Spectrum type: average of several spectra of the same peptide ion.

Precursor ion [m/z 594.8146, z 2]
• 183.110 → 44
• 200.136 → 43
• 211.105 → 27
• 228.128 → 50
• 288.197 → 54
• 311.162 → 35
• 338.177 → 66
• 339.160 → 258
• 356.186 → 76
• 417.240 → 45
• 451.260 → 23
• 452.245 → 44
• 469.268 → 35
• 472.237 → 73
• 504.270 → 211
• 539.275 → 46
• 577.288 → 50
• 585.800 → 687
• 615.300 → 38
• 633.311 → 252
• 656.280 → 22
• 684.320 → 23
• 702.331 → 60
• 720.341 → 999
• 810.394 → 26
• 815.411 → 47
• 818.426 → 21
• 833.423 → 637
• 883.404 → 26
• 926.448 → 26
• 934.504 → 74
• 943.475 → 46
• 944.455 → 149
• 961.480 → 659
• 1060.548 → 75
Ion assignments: 720.341 (y6) | 585.800 (precursor-H2O 2+) | 961.480 (y8) | 833.423 (y7) | 339.160 (b3-NH3) | 633.311 (y5) | 504.270 (y4) | 944.455 (y8-NH3) | 356.186 (b3) | 1060.548 (y9) | 472.237 (y8-H2O 2+) | 338.177 (b3-H2O) | 702.331 (y6-H2O) | 288.197 (y2) | 228.128 (b2) | 815.411 (y7-H2O) | 539.275 (b5-NH3) | 943.475 (y8-H2O) | 417.240 (y3) | 452.245 (b4-NH3) | 200.136 (a2) | 615.300 (y5-H2O) | 469.268 (b4) | 211.105 (b2-NH3) | 883.404 (b8-H2O) | 451.260 (b4-H2O)
Candidate: QVQLSESEIR
How sure: 0.99
Elemental formula: C49H85N15O19
Monoisotopic mass: 1187.6146 Da
Share of listed intensity explained: 94%
Cleavages seen: 8 of 9
Residues whose order the peaks leave open: I9-R10

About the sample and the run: This sample is of Zea mays origin. Fragmentation method: CID.